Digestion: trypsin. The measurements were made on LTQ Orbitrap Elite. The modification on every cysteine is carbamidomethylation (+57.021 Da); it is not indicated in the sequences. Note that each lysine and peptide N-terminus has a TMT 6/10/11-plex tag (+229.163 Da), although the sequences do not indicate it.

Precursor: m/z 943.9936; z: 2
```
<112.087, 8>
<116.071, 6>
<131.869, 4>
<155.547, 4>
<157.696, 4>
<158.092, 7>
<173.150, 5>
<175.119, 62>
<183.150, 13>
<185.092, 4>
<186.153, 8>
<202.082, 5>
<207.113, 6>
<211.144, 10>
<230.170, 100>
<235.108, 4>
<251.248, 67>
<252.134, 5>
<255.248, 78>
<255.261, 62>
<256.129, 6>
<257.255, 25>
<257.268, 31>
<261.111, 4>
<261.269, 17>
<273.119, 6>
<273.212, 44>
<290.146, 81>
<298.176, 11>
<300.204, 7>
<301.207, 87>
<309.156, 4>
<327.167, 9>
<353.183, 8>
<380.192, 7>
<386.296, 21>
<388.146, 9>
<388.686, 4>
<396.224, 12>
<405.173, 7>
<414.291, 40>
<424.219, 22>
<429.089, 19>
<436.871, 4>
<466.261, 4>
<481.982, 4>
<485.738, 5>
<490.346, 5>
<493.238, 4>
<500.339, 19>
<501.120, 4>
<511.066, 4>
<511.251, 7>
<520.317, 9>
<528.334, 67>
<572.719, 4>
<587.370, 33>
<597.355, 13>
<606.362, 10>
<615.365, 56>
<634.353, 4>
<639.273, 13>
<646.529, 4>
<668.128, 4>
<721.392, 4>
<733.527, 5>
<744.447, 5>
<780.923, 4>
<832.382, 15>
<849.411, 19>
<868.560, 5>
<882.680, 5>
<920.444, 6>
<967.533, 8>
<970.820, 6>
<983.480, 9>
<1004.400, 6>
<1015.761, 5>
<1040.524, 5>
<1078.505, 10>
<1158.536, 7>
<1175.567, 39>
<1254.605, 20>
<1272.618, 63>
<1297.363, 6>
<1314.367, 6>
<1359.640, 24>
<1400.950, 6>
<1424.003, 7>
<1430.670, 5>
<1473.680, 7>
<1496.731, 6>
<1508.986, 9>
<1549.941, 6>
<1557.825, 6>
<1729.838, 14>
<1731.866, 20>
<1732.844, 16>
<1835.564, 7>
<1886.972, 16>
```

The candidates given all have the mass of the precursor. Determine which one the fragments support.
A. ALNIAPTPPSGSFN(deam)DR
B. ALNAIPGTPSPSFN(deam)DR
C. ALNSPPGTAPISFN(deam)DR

Choose C, ALNSPPGTAPISFN(deam)DR. b and y ions with a match: 9 for A, 9 for B and 14 for C.

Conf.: 0.99
Assignments: 175.12 -> y1 | 290.15 -> y2 | 405.17 -> y3 | 639.27 -> y5 | 849.41 -> y7 | 920.44 -> y8 | 511.25 -> y9 2+ | 1175.57 -> y11 | 1272.62 -> y12 | 301.21 -> b1 | 414.29 -> b2 | 528.33 -> b3 | 615.37 -> b4 | 967.53 -> b8 | 158.09 -> y1-NH3 | 273.12 -> y2-NH3 | 388.15 -> y3-NH3 | 832.38 -> y7-NH3 | 1158.54 -> y11-NH3 | 1254.61 -> y12-H2O | 597.36 -> b4-H2O | 273.21 -> a1 | 386.30 -> a2 | 500.34 -> a3 | 587.37 -> a4 | 1886.97 -> prec | 183.15 -> internal PI-CO | 185.09 -> internal SP | 202.08 -> internal NS | 207.11 -> internal SF-CO | 211.14 -> internal PI | 235.11 -> internal SF | 252.13 -> internal PPG | 256.13 -> internal PGT | 298.18 -> internal PIS | 327.17 -> internal PGTA | 353.18 -> internal PPGT | 424.22 -> internal PPGTA | 112.09 -> imm. R-NH3 | 230.17 -> cleaved tag